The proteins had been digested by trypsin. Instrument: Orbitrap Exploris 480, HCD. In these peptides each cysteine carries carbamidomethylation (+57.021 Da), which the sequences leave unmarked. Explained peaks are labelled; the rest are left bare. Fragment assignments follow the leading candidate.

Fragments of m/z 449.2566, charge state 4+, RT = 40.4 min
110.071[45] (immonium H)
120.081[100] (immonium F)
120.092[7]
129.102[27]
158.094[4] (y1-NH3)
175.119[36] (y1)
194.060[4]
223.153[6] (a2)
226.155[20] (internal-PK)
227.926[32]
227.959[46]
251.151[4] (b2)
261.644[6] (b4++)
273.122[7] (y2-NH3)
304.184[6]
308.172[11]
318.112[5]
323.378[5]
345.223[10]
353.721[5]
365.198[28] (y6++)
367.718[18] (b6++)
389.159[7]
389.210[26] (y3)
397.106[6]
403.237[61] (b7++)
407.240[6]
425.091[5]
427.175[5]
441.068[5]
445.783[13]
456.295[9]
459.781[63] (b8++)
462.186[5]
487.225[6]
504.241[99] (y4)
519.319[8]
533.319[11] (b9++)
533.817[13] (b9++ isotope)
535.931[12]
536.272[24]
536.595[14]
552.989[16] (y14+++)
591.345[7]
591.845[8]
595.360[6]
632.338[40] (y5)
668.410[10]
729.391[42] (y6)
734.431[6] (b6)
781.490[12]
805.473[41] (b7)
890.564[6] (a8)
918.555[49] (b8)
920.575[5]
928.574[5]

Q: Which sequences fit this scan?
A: HLDRIVALFPKDVDR
Chance of being right: 0.99

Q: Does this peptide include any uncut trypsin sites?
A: No cut occurred after R4 and K11, so the count is 2.

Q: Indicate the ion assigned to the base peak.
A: The ion immonium F gives the peak at m/z 120.081; it corresponds to the immonium ion of phenylalanine.

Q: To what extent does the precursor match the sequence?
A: Calculation gives m/z 449.2560, hence an error of +1.4 ppm.

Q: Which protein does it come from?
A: Alpha-1,4 glucan phosphorylase (GW7_00231, G5BLN4, Heterocephalus glaber), residues 416 to 430; it is shared, with other genes numbering 1.